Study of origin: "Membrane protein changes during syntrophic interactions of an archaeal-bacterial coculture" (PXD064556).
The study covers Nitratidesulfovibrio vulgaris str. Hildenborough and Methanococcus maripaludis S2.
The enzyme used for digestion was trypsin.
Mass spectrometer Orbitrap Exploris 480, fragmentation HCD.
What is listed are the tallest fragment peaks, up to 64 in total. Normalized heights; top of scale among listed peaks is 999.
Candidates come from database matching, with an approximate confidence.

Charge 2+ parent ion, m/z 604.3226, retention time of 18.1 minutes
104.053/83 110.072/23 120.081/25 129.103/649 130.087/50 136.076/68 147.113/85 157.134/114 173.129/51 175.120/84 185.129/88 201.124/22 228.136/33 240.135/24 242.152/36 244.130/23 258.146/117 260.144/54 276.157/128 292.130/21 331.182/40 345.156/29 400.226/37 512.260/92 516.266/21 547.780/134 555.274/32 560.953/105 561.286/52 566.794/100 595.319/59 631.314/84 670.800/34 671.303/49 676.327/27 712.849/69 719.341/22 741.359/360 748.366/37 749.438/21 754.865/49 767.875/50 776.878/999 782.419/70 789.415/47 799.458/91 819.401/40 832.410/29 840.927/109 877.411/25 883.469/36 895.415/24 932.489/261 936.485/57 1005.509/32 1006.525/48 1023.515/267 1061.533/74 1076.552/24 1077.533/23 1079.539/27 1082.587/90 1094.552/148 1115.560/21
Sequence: IASFLREDEK [99%]
Molecular formula: C53H86N14O18
Precursor mass error: +5.1 ppm
Cleavages seen: 7 of 9
Protein: Uncharacterized protein (DVU_1177, Q72CV6)
Location: 166-175
Organism: Nitratidesulfovibrio vulgaris
Precursor neutral mass: 1206.631 Da
Order not shown by the fragments: R6-D8
Fragment assignments: 147.113 (y1), 276.157 (y2), 676.327 (y5), 789.415 (y6), 936.485 (y7), 1023.515 (y8), 512.260 (y8++), 1094.552 (y9), 547.780 (y9++), 185.129 (b2), 932.489 (b8), 1061.533 (b9), 129.103 (y1-H2O), 130.087 (y1-NH3), 258.146 (y2-H2O), 1005.509 (y8-H2O), 1077.533 (y9-NH3), 400.226 (b7-H2O++), 157.134 (a2), 595.319 (prec-H2O++), 120.081 (Imm-F)